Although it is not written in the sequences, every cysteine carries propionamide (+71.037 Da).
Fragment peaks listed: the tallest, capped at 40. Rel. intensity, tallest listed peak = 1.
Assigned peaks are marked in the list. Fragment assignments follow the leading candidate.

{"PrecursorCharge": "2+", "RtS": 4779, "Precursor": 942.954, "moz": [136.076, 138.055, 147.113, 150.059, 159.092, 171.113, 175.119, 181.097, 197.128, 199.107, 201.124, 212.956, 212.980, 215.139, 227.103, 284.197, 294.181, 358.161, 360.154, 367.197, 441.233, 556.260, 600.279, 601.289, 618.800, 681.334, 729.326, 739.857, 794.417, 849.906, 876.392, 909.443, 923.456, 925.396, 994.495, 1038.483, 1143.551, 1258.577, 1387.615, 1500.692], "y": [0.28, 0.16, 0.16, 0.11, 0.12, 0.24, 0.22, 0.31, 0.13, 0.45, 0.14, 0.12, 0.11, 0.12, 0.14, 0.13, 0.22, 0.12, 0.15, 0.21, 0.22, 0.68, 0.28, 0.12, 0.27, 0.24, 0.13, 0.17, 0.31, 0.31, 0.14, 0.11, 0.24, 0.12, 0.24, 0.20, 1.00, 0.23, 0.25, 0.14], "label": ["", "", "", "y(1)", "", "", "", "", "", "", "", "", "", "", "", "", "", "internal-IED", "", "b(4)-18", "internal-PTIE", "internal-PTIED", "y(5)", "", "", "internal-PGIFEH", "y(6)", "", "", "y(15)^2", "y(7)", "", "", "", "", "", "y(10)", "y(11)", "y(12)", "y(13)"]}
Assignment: VSPTIEDPGIFEHIEAM
Match probability: 99%
Modified residues: none
Calculated monoisotopic mass: 1883.8975 Da
Protein match: Acyl-CoA synthetase short-chain family member 3, mitochondrial (ACSS3, A7MB45)
Protein positions: 665-681
Protein's organism: Bos taurus
Precursor neutral mass: 1883.893 Da
Specificity: one end was not made by the enzyme

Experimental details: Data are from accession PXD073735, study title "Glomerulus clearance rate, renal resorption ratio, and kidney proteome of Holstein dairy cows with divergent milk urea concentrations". Species of origin: Bos taurus. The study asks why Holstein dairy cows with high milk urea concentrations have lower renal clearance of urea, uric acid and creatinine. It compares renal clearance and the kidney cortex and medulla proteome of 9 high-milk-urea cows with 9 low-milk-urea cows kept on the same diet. Conditions of this sample: strain: German Holstein; material: kidney cortex and medulla; medium: total mixed ration, 15% crude protein. Peptides were generated by digestion with trypsin. Measurements were performed with Q Exactive HF as the instrument.